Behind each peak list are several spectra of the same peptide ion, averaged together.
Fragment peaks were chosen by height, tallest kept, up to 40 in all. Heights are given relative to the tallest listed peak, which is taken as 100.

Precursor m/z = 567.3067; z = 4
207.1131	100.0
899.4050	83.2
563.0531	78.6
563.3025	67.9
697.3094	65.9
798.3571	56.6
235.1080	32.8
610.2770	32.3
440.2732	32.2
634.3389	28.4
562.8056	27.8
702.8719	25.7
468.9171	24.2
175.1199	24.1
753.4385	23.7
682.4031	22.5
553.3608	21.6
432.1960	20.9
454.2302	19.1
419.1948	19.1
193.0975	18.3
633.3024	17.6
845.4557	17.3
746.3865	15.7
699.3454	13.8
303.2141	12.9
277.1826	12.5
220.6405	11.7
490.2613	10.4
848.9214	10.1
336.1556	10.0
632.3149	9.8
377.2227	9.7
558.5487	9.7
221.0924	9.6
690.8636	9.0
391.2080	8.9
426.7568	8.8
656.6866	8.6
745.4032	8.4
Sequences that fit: {"QGLHVDLVHGKDDVAELHKR": 0.99}
Modifications: none
Elemental formula: C98H160N32O30
Monoisotopic mass: 2265.1978 Da
Bond coverage: 10 of 19
Species: Escherichia coli
Residues whose order the peaks leave open: Q1-L3, H4-V8, G10-D13
Peak labels: 175.12 = y1 +R, 303.21 = y2 +K, 440.27 = y3 +H, 220.64 = y3 2+, 553.36 = y4 +L, 277.18 = y4 2+, 682.40 = y5 +E, 753.44 = y6 +A, 377.22 = y6 2+, 426.76 = y7 2+ +V, 634.34 = y11 2+, 702.87 = y12 2+ +H, 468.92 = y12 3+, 656.69 = y17 3+, 632.31 = b6-H2O, 633.30 = b6-NH3, 745.40 = b7-H2O, 746.39 = b7-NH3, 845.46 = b8-NH3, 699.35 = b13-NH3 2+, 848.92 = b16-NH3 2+, 562.81 = precursor-H2O 4+, 563.05 = precursor-NH3 4+, 563.30 = precursor-NH3 4+ M+1

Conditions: Sample: Escherichia coli. Precursor fragmentation: HCD.